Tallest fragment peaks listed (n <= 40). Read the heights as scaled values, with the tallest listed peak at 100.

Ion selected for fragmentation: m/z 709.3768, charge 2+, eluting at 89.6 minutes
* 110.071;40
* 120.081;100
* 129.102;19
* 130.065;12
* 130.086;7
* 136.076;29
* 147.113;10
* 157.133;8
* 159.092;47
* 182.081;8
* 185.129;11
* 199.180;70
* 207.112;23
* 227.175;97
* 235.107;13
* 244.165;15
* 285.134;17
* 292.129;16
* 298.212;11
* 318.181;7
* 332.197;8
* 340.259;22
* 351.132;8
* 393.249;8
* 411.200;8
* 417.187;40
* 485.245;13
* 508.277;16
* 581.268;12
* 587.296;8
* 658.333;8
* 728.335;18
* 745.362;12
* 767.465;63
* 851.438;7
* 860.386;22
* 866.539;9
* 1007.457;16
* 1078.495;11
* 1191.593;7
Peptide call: LLLAFN(deam)SAGIHFN [0.99]
PTMs: deamidation on N6; Molecular formula: C67H100N16O18; Share of listed intensity explained: 59%; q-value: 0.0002; Organism: Drosophila melanogaster
Fragment assignments:
immonium H 110.071
immonium F 120.081
int LA-CO 157.133
int LA 185.129
a2 199.180
b2 227.175
int HF 285.134
int LLA 298.212
int LAF 332.197
b3 340.259
y3 417.187
y5 587.296
y6 658.333
y7-NH3 728.335
y7 745.362
y8 860.386
y9 1007.457
y10 1078.495

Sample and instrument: The sample was prepared from Drosophila melanogaster. The proteins were cleaved with trypsin. Peptides were fragmented with HCD and the spectra were recorded on Q Exactive.